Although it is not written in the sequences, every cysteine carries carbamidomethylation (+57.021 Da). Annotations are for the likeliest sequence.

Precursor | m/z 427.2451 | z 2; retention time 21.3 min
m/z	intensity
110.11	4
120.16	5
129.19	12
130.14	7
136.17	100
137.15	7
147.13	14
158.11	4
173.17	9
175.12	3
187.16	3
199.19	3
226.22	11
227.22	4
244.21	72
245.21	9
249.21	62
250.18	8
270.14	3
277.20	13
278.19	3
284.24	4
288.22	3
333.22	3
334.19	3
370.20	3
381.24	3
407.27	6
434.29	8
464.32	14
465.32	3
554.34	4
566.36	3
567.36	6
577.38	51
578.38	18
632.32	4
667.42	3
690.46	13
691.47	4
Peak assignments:
147.13	y1 +K
244.21	y2 +P
407.27	y3 +Y
464.32	y4 +G
577.38	y5 +L
690.46	y6 +L
277.20	b2 +YL
129.19	y1-H2O
226.22	y2-H2O
249.21	a2
465.32	y4 M+1
578.38	y5 M+1
691.47	y6 M+1
Best candidate: YLLGYPK
Confidence: almost certain, 99%
PTMs: none
Molecular formula: C43H64N8O10
Theoretical neutral mass: 852.4745 Da
Mass error: +1.3 ppm
Bonds covered: 6 of 6
Observed mass: 852.476 Da
Residues whose order the peaks leave open: none

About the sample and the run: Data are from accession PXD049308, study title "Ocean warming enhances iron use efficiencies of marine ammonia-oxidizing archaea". Source species: Nitrosopumilus maritimus SCM1. Experimental condition: strain: SCM1; material: whole cells; medium: trace metal clean medium with 1 mM ammonia. Cleaved with trypsin. Which instrument? Orbitrap Fusion. Fragment m/z values are accurate only to about 0.5.